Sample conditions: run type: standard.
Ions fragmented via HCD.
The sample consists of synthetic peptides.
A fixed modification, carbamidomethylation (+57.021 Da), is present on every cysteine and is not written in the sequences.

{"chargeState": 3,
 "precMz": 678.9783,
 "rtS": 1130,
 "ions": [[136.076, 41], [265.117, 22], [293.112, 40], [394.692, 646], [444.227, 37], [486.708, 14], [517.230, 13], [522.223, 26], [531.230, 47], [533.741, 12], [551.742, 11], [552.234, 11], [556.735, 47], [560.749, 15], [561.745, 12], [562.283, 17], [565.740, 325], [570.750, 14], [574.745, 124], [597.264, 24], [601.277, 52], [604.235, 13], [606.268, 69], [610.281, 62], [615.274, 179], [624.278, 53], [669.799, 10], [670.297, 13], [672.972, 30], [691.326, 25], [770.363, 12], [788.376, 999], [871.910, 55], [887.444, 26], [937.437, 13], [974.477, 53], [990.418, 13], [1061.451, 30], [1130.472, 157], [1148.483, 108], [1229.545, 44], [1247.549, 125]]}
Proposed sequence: YESSHPTSTASVPEQDTAK
Reliability: fairly confident
Close rivals: -
Mods: none
Monoisotopic mass: 2033.9178 Da
Bond coverage: 8 of 18
Observed mass: 2033.913 Da
Residues whose order the peaks leave open: Y1-E2, S3-H5, P6-T9, Q15-K19
Marked peaks: y5 = 562.283, y6 = 691.326, y7 = 788.376, y7++ = 394.692, y8 = 887.444, y8++ = 444.227, y9 = 974.477, y17++ = 871.910, b2 = 293.112, b5 = 604.235, b9 = 990.418, b10 = 1061.451, b10++ = 531.230, b11 = 1148.483, b11++ = 574.745, b12 = 1247.549, b12++ = 624.278, y7-H2O = 770.363, b9-H2O++ = 486.708, b10-H2O++ = 522.223, b11-H2O = 1130.472, b11-H2O++ = 565.740, b12-H2O = 1229.545, b12-H2O++ = 615.274, a2 = 265.117, precursor-H2O+++ = 672.972, imm. Y = 136.076